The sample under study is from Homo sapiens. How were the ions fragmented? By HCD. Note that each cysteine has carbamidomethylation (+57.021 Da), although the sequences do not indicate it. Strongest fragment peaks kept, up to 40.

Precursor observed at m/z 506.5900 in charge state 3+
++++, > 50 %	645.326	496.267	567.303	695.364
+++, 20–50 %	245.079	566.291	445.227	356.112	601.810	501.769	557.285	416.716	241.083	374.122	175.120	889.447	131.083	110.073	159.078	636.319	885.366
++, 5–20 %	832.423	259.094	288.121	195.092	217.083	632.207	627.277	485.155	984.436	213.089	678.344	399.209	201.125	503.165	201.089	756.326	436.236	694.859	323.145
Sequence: EVSAELGHQAPSHR
Match probability: 0.99
Other candidates: none
PTMs: none
Chemical formula: C63H100N22O22
Bonds covered: 12 of 13
Measured neutral mass: 1516.748 Da
Order not fixed by the main ion series: S12-H13
Marked peaks:
- 645.33: y12(2+)
- 496.27: y4
- 567.30: y5
- 695.36: y6
- 566.29: y10(2+)
- 445.23: y8(2+)
- 601.81: y11(2+)
- 501.77: y9(2+)
- 557.29: y10-18(2+)
- 416.72: y7(2+)
- 175.12: y1
- 889.45: y8
- 131.08: internal SA-28
- 110.07: imm H
- 159.08: internal SA
- 636.32: y12-18(2+)
- 832.42: y7
- 288.12: internal SAE
- 678.34: y6-17
- 399.21: y3
- 201.13: a2
- 201.09: internal AE
- 436.24: internal LGHQ
- 694.86: y13(2+)